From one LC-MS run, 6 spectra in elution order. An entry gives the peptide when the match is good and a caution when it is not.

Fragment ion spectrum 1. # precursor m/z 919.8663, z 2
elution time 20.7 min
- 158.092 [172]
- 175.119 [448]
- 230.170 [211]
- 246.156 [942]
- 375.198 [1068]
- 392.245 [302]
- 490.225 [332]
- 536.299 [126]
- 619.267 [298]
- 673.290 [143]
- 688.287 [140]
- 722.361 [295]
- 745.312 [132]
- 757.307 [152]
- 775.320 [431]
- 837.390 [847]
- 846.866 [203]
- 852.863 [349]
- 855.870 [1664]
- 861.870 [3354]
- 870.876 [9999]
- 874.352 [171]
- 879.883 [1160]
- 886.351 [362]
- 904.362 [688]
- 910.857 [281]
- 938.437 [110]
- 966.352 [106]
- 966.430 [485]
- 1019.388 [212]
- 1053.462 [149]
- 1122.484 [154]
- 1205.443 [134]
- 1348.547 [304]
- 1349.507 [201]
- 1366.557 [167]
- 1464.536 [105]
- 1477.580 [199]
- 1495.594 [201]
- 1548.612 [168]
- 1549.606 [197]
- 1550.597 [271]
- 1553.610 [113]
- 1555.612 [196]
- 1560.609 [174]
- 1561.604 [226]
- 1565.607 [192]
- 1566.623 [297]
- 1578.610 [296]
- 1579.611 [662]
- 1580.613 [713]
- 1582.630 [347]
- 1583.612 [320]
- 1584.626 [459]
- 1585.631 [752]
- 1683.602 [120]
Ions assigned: 158.092 -> y1-NH3; 175.119 -> y1; 246.156 -> y2; 375.198 -> y3; 392.245 -> b1; 490.225 -> y4; 536.299 -> b3; 619.267 -> y5; 688.287 -> y6-H3PO4; 722.361 -> b5; 775.320 -> y7-H3PO4; 837.390 -> b6; 870.876 -> prec-H3PO4 2+; 904.362 -> y8-H3PO4; 910.857 -> prec-H2O 2+; 938.437 -> a7; 966.430 -> b7; 1019.388 -> y9-H3PO4; 1053.462 -> b8; 1122.484 -> b9-H3PO4; 1205.443 -> y11-H3PO4; 1349.507 -> b10; 1366.557 -> b11-H3PO4; 1464.536 -> b11; 1495.594 -> b12-H3PO4; 1566.623 -> b13-H3PO4
Best match: [TMTpro]-SGSGEDESS[Phospho]EDEAR, 0.98
Share of listed intensity explained: 58%; Bonds covered: 11 of 13; Protein match: RNA polymerase II-associated factor 1 homolog (PAF1, Q8N7H5); Location: 432-445

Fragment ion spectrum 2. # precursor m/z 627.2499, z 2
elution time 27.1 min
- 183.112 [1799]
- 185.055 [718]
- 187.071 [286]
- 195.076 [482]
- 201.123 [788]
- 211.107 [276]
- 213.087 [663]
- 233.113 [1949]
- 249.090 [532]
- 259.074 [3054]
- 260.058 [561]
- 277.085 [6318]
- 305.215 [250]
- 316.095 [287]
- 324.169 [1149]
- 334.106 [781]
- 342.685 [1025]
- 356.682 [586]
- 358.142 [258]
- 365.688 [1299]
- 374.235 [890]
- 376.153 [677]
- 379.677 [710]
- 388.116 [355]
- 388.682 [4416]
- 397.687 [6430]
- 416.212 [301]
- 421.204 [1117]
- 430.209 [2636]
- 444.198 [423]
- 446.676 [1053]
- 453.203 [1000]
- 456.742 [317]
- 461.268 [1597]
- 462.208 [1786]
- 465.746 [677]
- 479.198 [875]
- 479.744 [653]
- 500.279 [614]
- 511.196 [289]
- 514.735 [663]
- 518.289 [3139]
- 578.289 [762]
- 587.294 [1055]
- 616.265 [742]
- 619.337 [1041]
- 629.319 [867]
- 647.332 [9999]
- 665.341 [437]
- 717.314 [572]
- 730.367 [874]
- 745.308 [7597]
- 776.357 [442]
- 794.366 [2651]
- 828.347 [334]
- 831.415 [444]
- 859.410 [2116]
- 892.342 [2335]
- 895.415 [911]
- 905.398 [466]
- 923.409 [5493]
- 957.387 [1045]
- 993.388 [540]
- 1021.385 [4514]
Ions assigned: 187.071 -> int. GE; 233.113 -> y2; 249.090 -> int. EM[Oxidation]-CO; 259.074 -> int. EM[Oxidation]-H2O; 277.085 -> int. EM[Oxidation]; 305.215 -> cleaved tag; 316.095 -> int. GEM[Oxidation]-H2O; 334.106 -> int. GEM[Oxidation]; 358.142 -> int. M[Oxidation]EV-H2O; 376.153 -> int. M[Oxidation]EV; 461.268 -> b2-H3PO4; 518.289 -> b3-H3PO4; 616.265 -> b3; 647.332 -> b4-H3PO4; 717.314 -> a4; 745.308 -> b4; 794.366 -> b5-H3PO4; 828.347 -> b5-CH4SO; 892.342 -> b5; 923.409 -> b6-H3PO4; 957.387 -> b6-CH4SO; 993.388 -> a6; 1021.385 -> b6
Best match: [TMTpro]-S[Phospho]SGEM[Oxidation]EVD, 0.65; [TMTpro]-SS[Phospho]GEM[Oxidation]EVD, 0.30
Protein match: Heat shock 70 kDa protein 4L (HSPA4L, O95757); Location: 832-839

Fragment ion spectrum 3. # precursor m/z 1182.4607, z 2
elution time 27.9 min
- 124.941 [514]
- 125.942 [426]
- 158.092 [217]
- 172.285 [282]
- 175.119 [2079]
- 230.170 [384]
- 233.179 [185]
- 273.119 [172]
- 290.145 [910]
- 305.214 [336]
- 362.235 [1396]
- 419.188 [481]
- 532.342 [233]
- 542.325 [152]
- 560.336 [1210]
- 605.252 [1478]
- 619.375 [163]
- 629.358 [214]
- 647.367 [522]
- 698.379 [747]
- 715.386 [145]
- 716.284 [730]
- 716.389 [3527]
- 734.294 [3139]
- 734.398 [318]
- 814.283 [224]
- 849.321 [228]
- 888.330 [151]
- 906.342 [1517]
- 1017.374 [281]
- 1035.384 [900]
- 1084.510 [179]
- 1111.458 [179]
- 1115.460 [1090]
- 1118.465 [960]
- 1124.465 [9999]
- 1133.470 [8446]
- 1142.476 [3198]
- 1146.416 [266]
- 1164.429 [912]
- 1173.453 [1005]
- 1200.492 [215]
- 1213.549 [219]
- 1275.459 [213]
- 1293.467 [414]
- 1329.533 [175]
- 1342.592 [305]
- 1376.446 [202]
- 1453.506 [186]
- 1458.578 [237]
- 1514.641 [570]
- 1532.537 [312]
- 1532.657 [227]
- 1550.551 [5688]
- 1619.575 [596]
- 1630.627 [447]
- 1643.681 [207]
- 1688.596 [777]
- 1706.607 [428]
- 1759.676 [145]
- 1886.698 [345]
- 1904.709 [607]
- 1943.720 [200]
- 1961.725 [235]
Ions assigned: 158.092 -> y1-NH3; 175.119 -> y1; 273.119 -> y2-NH3; 290.145 -> y2; 305.214 -> cleaved tag; 362.235 -> b1; 419.188 -> y3; 532.342 -> a3; 542.325 -> b3-H2O; 560.336 -> b3; 605.252 -> y5; 619.375 -> a4; 629.358 -> b4-H2O; 647.367 -> b4; 716.284 -> y6-H2O; 716.389 -> b5-H3PO4; 734.294 -> y6; 849.321 -> y7; 888.330 -> y8-H2O; 906.342 -> y8; 1017.374 -> y9-H2O; 1035.384 -> y9; 1133.470 -> prec-H3PO4 2+; 1146.416 -> y10-H2O; 1164.429 -> y10; 1173.453 -> prec-H2O 2+; 1200.492 -> b8; 1275.459 -> y11-H2O; 1293.467 -> y11; 1329.533 -> b9; 1453.506 -> y12; 1458.578 -> b10; 1532.537 -> y13-H2O; 1532.657 -> b12-H3PO4; 1550.551 -> y13; 1619.575 -> y14-H3PO4; 1630.627 -> b12; 1706.607 -> y15-H3PO4; 1759.676 -> b13; 1904.709 -> y17-H3PO4
Best match: [TMTpro]-GPTSS[Phospho]PC[Carbamidomethyl]EEEGDEGEEDR, 0.99
Share of listed intensity explained: 65%; Bonds covered: 15 of 17; Protein match: Zinc finger CCCH domain-containing protein 18 (ZC3H18, Q86VM9); Location: 91-108

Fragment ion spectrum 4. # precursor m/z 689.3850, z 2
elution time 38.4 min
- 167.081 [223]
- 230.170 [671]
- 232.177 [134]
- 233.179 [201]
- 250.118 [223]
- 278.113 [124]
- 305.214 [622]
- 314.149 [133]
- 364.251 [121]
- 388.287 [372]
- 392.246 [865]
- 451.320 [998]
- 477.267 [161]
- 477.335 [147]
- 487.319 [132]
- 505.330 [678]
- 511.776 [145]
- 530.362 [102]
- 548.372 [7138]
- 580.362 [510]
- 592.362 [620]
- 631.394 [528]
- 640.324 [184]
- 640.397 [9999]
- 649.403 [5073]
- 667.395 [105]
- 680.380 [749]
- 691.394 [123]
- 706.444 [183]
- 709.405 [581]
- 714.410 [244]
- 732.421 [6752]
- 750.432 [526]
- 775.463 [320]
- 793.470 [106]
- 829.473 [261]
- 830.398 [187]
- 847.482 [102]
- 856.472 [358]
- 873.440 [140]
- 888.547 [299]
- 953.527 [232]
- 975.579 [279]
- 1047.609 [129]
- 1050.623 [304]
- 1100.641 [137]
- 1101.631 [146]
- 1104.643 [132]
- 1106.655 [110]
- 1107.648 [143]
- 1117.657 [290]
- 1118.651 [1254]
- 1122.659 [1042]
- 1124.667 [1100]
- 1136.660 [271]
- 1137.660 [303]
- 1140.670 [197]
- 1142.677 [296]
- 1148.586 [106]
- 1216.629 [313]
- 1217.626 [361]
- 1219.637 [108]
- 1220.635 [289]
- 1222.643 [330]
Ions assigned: 305.214 -> cleaved tag; 364.251 -> a1; 392.246 -> b1; 451.320 -> y1; 477.335 -> a2; 487.319 -> b2-H2O; 505.330 -> b2; 530.362 -> y2-H2O; 548.372 -> y2; 592.362 -> b3; 640.397 -> prec-H3PO4 2+; 680.380 -> prec-H2O 2+; 732.421 -> b5-H3PO4; 775.463 -> y5-H3PO4; 829.473 -> b6-H3PO4; 830.398 -> b5; 873.440 -> y5; 888.547 -> y6-H3PO4
Best match: [TMTpro]-SLSGT[Phospho]PK[TMTpro], 0.95
Share of listed intensity explained: 61%; Bonds covered: 5 of 6; Protein match: Protein KIBRA (WWC1, Q8IX03); Location: 523-529

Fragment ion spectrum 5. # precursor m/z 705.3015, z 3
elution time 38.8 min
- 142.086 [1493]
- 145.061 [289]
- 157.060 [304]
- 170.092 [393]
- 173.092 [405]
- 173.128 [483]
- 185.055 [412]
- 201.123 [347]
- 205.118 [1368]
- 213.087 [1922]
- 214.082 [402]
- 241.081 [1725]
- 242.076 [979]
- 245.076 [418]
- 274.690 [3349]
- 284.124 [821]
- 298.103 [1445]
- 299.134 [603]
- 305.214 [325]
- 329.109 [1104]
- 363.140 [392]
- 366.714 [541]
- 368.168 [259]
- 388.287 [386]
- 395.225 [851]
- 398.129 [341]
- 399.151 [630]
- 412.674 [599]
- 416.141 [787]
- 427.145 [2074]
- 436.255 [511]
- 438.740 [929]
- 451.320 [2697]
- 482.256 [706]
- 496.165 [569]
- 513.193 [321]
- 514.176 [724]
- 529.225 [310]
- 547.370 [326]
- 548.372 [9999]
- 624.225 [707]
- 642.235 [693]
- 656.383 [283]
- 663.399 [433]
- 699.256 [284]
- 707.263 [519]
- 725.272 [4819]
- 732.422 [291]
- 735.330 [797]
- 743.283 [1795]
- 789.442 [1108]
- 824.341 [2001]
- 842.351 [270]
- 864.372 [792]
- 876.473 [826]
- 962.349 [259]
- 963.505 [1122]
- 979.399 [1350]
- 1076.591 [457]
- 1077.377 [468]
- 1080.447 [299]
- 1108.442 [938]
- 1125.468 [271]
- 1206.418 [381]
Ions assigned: 145.061 -> int. SG; 173.128 -> int. TV-CO; 201.123 -> int. TV; 213.087 -> int. DP; 241.081 -> b2-H3PO4; 274.690 -> y2 2+; 298.103 -> b3-H3PO4; 305.214 -> cleaved tag; 366.714 -> y4-H3PO4 2+; 395.225 -> y5-H3PO4 2+; 427.145 -> b4-H3PO4; 438.740 -> y6-H3PO4 2+; 451.320 -> y1; 482.256 -> y7-H3PO4 2+; 514.176 -> b5-H3PO4; 548.372 -> y2; 642.235 -> b6-H3PO4; 663.399 -> y3; 732.422 -> y4-H3PO4; 743.283 -> b7-H3PO4; 789.442 -> y5-H3PO4; 842.351 -> b8-H3PO4; 876.473 -> y6-H3PO4; 963.505 -> y7-H3PO4; 1076.591 -> y8-H3PO4
Best match: [Acetyl]-S[Phospho]EGESQTVLSSGS[Phospho]DPK[TMTpro], 0.98
Share of listed intensity explained: 56%; Bonds covered: 3 of 15; Protein match: Nuclear receptor-binding protein (NRBP1, Q9UHY1); Location: 2-17

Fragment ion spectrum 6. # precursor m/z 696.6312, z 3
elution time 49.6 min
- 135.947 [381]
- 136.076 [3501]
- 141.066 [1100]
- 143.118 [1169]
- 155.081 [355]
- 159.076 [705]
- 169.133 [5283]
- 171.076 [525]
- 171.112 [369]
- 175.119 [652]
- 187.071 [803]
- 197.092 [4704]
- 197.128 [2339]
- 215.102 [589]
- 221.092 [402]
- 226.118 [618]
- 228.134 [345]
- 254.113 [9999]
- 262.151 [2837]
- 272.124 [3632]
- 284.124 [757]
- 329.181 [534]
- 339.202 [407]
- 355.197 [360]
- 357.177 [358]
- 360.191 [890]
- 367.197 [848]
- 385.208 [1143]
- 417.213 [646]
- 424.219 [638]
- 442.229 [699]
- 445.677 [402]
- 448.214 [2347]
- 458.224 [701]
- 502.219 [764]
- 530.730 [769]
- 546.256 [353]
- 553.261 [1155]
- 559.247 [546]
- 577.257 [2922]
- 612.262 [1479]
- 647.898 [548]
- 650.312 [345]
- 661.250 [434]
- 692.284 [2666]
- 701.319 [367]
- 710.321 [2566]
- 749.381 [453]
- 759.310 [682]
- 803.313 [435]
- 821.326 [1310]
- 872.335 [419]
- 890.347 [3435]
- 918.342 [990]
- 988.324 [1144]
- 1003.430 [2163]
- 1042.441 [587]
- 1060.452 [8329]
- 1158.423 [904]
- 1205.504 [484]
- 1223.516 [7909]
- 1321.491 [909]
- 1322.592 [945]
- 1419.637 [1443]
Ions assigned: 136.076 -> imm(Y); 141.066 -> int. TG-H2O; 143.118 -> int. GL-CO; 159.076 -> int. TG; 169.133 -> int. PV-CO; 171.112 -> int. GL; 175.119 -> y1; 187.071 -> int. GE; 197.092 -> b2-H2O; 197.128 -> int. PV; 215.102 -> b2; 221.092 -> int. YG; 228.134 -> int. GLG; 254.113 -> b3-H2O; 262.151 -> y2; 272.124 -> b3; 284.124 -> int. GEP; 329.181 -> int. TGLG; 357.177 -> int. GLGE; 360.191 -> int. PVY; 367.197 -> b4-H2O; 385.208 -> b4; 417.213 -> int. PVYG; 424.219 -> b5-H2O; 442.229 -> b5; 445.677 -> y8-H3PO4 2+; 448.214 -> y4; 502.219 -> y9-H3PO4 2+; 530.730 -> y10-H3PO4 2+; 553.261 -> b6-H2O; 559.247 -> y5-H2O; 577.257 -> y5; 612.262 -> y11-H3PO4 2+; 650.312 -> b7-H2O; 661.250 -> y11 2+; 692.284 -> y6; 710.321 -> y13-H3PO4 2+; 749.381 -> b8-H2O; 759.310 -> y13 2+; 803.313 -> y7-H2O; 821.326 -> y7; 890.347 -> y8-H3PO4; 988.324 -> y8; 1003.430 -> y9-H3PO4; 1060.452 -> y10-H3PO4; 1158.423 -> y10; 1223.516 -> y11-H3PO4; 1321.491 -> y11; 1322.592 -> y12-H3PO4; 1419.637 -> y13-H3PO4
Best match: [Acetyl]-ATGLGEPVYGLS[Phospho]EDEGESR, 0.99
Share of listed intensity explained: 93%; Bonds covered: 14 of 18; Protein match: E3 ubiquitin-protein ligase NEDD4-like (NEDD4L, Q96PU5); Location: 2-20

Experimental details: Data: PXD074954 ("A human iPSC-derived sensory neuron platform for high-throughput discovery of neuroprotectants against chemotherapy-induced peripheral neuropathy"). The specimen is from Homo sapiens. The study builds a human iPSC-derived sensory neuron model of paclitaxel-induced axon degeneration and screens kinase inhibitors for neuroprotection, identifying STE20 kinases (MAP4K4, MINK1, TNIK) as targets. This dataset holds the 24 high-pH reversed-phase fractions of one TMTpro 18plex phosphoproteome multiplex, in which the compared conditions are mixed within each run. Conditions of this sample: run type: fraction series; extract: Fe-NTA phosphopeptide enrichment; fraction: 5. Enzyme: trypsin. Which instrument and fragmentation? Orbitrap Ascend and HCD.